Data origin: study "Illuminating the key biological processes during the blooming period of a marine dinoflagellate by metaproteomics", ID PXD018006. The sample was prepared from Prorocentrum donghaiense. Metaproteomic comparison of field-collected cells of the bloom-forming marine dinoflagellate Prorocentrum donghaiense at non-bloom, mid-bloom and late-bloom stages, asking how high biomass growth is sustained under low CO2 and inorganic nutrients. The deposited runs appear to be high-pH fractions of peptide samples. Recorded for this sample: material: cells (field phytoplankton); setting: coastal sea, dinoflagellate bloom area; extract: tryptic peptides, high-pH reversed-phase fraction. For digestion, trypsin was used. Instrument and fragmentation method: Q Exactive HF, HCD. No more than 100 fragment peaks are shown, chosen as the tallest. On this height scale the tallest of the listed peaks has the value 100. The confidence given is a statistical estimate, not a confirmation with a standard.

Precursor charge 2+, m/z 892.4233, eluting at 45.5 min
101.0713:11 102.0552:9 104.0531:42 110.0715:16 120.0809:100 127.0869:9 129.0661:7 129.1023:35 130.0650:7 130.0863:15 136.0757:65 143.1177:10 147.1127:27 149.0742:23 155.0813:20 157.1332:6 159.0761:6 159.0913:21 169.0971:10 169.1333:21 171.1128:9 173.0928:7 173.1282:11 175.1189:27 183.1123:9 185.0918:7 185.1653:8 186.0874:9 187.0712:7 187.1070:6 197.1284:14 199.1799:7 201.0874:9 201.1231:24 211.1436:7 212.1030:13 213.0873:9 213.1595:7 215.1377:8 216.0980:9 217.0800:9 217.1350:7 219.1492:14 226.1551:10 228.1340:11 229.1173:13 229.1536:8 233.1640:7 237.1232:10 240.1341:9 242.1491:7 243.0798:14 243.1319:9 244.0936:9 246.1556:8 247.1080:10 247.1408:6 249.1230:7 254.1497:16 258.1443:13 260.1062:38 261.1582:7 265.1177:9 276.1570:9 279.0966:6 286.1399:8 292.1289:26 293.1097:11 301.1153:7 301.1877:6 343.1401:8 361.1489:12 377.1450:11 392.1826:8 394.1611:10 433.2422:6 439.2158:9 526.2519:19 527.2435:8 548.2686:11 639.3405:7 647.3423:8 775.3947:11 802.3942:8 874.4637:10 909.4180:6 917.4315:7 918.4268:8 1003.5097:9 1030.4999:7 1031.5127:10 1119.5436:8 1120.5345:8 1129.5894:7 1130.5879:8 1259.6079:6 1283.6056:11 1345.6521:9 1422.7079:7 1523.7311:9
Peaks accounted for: {"147.1127": "y1 +K", "433.2422": "y4 +TNA", "548.2686": "y5 +D", "647.3423": "y6 +V", "775.3947": "y7 +Q", "874.4637": "y8 +V", "1003.5097": "y9 +E", "1345.6521": "y13", "292.1289": "b3 +SGF", "129.1023": "y1-H2O", "130.0863": "y1-NH3", "201.1231": "y2-NH3", "286.1399": "GDI internal", "377.1450": "FGGD internal", "101.0713": "imm(Q)", "102.0552": "imm(E)", "120.0809": "imm(F)"}
Peptide call: SGFFGGDIEVQVDTNAK
Confidence: fairly high
Next best: none
Mods: none; Chemical formula: C78H118N20O28; Monoisotopic mass: 1782.8424 Da; Intensity explained: 26%; Bond coverage: 9 of 16; Precursor neutral mass: 1782.832 Da